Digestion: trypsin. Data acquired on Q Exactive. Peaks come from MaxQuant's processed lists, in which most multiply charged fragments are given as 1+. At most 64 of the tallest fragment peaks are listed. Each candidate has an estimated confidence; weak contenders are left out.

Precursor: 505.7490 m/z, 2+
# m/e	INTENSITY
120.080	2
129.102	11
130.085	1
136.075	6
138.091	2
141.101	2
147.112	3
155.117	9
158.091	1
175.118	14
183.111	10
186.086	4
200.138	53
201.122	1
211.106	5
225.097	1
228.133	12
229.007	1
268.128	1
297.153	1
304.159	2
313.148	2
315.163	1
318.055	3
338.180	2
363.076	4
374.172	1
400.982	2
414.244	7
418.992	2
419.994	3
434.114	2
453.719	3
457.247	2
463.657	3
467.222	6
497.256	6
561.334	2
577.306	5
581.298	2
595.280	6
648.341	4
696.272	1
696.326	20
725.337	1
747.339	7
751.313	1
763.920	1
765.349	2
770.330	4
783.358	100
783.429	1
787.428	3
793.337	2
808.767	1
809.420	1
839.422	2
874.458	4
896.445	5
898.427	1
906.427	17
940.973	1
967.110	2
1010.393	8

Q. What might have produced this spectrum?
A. NLSTQYER, 99%

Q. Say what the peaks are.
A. y_1 175.118 | y_2 304.159 | y_3 467.222 | y_4 595.280 | y_5 696.326 | y_6 783.358 | y_7 896.445 | b_2 228.133 | b_3 315.163 | y_1-NH3 158.091 | y_6-H2O 765.349 | b_2-NH3 211.106 | b_3-H2O 297.153 | a_2 200.138 | internal LS-H2O 183.111 | internal LS 201.122 | imm Y 136.075

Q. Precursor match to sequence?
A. The theoretical value, m/z 505.7487, yields a relative error of +0.6 ppm.